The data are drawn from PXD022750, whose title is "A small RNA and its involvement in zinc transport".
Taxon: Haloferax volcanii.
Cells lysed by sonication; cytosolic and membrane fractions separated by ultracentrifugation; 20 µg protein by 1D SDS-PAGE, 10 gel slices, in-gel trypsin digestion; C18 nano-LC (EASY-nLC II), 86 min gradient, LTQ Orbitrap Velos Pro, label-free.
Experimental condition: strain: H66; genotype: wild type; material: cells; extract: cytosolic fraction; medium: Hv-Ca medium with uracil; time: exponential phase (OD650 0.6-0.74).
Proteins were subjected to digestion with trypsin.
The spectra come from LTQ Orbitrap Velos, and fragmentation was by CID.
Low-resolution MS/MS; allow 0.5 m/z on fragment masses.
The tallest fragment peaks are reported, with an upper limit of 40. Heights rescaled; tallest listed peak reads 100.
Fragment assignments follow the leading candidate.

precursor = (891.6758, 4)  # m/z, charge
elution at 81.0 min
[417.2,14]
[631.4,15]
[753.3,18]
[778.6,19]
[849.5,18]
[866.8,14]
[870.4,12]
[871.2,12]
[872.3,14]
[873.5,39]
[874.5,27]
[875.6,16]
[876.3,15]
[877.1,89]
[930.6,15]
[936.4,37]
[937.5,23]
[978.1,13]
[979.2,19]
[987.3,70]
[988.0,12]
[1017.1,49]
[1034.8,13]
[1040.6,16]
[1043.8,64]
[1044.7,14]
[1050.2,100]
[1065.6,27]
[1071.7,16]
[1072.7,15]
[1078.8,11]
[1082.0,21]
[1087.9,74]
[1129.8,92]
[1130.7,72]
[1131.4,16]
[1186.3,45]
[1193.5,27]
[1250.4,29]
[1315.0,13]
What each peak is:
417.2	y(3)
631.4	y(5)
778.6	y(6)
849.5	y(7)
936.4	y(8)
1065.6	y(9)
1193.5	y(10)
1071.7	b(10)
930.6	b(17)²⁺
987.3	b(18)²⁺
1043.8	b(19)²⁺
1129.8	b(21)²⁺
1186.3	b(22)²⁺
1250.4	b(23)²⁺
1315.0	b(24)²⁺
877.1	b(24)³⁺
1017.1	b(28)³⁺
1050.2	b(29)³⁺
1087.9	b(30)³⁺
978.1	b(18)-H2O²⁺
1034.8	b(19)-H2O²⁺
937.5	y(8) iso1
Peptide matches:
* VRVDGNDPAFSADEKEEILGDLQESAM(ox)DVIER - probable
Mass error: +0.2 ppm; From protein: Malate dehydrogenase (mdh, Q9P9L2); Protein positions: 187-218; Taxon: Haloferax volcanii; Order not shown by the fragments: V1-F10, S11-E17, G20-D21, E31-R32